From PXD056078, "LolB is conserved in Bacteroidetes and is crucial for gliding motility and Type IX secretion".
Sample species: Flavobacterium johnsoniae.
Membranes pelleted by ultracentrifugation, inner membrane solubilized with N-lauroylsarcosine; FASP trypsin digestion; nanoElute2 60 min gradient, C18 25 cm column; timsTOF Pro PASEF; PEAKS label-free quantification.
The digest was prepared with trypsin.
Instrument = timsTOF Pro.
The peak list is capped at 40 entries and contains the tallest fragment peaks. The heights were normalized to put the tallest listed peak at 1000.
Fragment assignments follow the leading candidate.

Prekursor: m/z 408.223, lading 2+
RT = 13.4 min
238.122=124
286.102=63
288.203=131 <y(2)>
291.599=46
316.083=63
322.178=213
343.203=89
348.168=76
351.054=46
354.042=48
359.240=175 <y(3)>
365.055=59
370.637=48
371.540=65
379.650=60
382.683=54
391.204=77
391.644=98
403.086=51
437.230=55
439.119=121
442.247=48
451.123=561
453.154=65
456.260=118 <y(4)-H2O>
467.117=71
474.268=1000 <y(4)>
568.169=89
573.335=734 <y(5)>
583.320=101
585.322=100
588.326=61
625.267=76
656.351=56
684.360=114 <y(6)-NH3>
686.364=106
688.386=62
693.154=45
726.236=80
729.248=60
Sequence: NQVDAIR, 95%
PTMs: none; Formula: C33H58N12O12; Calculated mass: 814.4297 Da; Explained intensity: 43%; Bond coverage: 4 of 6; Measured neutral mass: 814.431 Da; Residues whose order the peaks leave open: N1-Q2, I6-R7